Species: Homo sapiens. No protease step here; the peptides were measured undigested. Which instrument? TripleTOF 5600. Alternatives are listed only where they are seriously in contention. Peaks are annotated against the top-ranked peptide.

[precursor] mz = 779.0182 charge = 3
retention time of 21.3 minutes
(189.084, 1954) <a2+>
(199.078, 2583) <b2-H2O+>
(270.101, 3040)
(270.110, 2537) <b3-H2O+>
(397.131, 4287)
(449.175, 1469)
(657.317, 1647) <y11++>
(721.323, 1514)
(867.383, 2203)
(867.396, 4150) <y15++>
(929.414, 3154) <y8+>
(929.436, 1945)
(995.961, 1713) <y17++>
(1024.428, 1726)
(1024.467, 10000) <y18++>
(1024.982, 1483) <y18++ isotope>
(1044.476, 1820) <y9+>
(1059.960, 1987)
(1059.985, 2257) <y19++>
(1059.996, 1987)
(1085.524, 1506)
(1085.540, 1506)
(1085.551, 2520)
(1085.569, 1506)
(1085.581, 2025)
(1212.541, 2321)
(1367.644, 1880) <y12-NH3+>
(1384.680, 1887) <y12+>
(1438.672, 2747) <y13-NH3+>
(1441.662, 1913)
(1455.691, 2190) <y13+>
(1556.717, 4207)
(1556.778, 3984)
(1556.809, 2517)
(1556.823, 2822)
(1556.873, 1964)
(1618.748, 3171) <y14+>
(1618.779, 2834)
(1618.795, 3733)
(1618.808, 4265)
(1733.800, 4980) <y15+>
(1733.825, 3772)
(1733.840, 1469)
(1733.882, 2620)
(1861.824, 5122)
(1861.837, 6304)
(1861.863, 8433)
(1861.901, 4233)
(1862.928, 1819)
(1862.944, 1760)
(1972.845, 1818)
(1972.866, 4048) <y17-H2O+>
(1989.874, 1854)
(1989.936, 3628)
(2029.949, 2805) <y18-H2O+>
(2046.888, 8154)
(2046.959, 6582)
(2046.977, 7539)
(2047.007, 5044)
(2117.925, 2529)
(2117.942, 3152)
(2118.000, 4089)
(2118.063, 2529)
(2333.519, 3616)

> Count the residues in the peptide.
21 residues in total.

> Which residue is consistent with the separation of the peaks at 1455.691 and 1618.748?
A gap of 163.057 fits tyrosine (Y), residue mass 163.063.

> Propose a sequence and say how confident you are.
* DTAGQEDYAAIRDNYFRSGEG (99%)

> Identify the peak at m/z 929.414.
The ion y8+ gives the peak at m/z 929.414; it corresponds to the last 8 residues (NYFRSGEG), charge 1+.